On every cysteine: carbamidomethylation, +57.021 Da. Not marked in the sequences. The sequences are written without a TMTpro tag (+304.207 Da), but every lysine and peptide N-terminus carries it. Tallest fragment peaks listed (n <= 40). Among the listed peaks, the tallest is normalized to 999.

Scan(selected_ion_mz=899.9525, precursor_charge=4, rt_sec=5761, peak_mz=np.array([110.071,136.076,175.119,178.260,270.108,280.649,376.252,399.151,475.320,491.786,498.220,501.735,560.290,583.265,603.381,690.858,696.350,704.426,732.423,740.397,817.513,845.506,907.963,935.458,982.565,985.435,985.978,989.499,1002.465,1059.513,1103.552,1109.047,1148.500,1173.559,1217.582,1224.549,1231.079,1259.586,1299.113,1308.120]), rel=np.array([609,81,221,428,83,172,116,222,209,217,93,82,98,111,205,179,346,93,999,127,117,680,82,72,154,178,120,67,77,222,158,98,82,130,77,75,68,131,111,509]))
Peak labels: b4 (732.423), b5 (845.506), imm. H (110.071), y22^2 (1308.120), y11^2 (696.350), y17^2 (1059.513), internal PGDE (399.151), y1 (175.119), b6^2 (491.786), b2 (475.320), b3 (603.381), b10^2 (690.858), y8-NH3 (985.435), y4^2 (280.649), b17^2 (1103.552), b6 (982.565), y21^2 (1259.586), y19^2 (1173.559), b11^2 (740.397), y16^2 (985.978), a5 (817.513), b1 (376.252), y22-H2O^2 (1299.113), y9^2 (583.265), y18^2 (1109.047), y4 (560.290), internal PGDEV (498.220), a4 (704.426), internal PGD (270.108), b14^2 (907.963), y8^2 (501.735), y9-NH3 (1148.500), imm. Y (136.076), y8 (1002.465), y15^2 (935.458), y20^2 (1231.079), b15^2 (989.499)
Candidate: AVQEIHPGDEVFTSYIDLLYPTEDRNDR
Conf.: firm, 99%
Molecular formula: C153[13C]7H243N39[15N]2O53
Mass error: +1.5 ppm
Backbone bonds with an ion: 20 of 27
Source protein: N-lysine methyltransferase SMYD2 (Smyd2, Q8R5A0)

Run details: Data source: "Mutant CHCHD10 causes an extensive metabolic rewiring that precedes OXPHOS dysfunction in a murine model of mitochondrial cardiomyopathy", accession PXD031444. Species of origin: Mus musculus. Recorded for this sample: material: heart. The digesting enzyme was trypsin. Mass spectrometer Orbitrap Fusion Lumos, fragmentation HCD.